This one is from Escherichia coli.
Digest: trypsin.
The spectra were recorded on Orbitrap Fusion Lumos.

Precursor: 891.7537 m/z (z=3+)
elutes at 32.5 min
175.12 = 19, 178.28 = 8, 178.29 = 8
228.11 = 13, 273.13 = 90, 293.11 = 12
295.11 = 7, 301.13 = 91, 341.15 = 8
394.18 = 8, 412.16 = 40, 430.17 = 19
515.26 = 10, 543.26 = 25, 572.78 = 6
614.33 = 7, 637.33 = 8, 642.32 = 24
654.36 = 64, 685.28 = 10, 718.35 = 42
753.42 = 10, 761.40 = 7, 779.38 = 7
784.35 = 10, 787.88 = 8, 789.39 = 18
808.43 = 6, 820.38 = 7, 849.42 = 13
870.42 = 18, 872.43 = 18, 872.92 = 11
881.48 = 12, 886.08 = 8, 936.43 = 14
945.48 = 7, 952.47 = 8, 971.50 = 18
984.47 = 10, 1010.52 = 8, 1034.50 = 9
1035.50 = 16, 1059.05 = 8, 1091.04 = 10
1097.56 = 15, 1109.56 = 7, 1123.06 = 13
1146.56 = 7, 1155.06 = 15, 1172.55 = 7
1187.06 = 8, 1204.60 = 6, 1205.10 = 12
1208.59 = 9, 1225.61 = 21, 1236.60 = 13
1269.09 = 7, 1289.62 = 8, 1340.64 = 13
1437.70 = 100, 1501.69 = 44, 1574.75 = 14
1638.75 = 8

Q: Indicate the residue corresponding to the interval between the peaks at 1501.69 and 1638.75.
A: Gap: 137.06 | Match: histidine (H) | Residue mass: 137.06

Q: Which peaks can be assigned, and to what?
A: y1+ +R 175.12, y6+ 718.35, y8+ +QV 945.48, y11+ +QSE 1289.62, y13+ +PD 1501.69, y14+ +H 1638.75, y20++ 1187.06, b2+ +HY 301.13, b3+ +E 430.17, b4+ +I 543.26, b5+ +V 642.32, b6+ +F 789.39, b7+ +M[Oxidation] 936.43, b8+ +V 1035.50, b9+ +H 1172.55, y6-CH4SO+ 654.36, y7-CH4SO+ 753.42, y8-CH4SO+ 881.48, y9-CH4SO+ 1010.52, y10-CH4SO+ 1097.56, y11-CH4SO+ 1225.61, y12-CH4SO+ 1340.64, y13-CH4SO+ 1437.70, y14-CH4SO+ 1574.75, y20-CH4SO++ 1155.06, b3-H2O+ 412.16, b7-CH4SO+ 872.43, b8-CH4SO+ 971.50, a2+ 273.13, a4+ 515.26, a5+ 614.33, a6+ 761.40, precursor-CH4SO+++ 870.42, precursor-NH3+++ 886.08, int YE 293.11, int FM[Oxidation] 295.11, int PDQ 341.15, int VFM[Oxidation] 394.18, int PDQSEQ 685.28

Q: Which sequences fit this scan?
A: HYEIVFM[Oxidation]VHPDQSEQVPGM[Oxidation]IER
Certainty: almost certain, 98%

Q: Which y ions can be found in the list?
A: y1, y6, y8, y11, y13, y14 and y20.

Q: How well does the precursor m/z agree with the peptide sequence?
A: Calculated m/z: 891.7527; error: +1.1 ppm.

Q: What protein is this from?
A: Small ribosomal subunit protein bS6 (rpsF, P0A4D1), residues 3 to 24.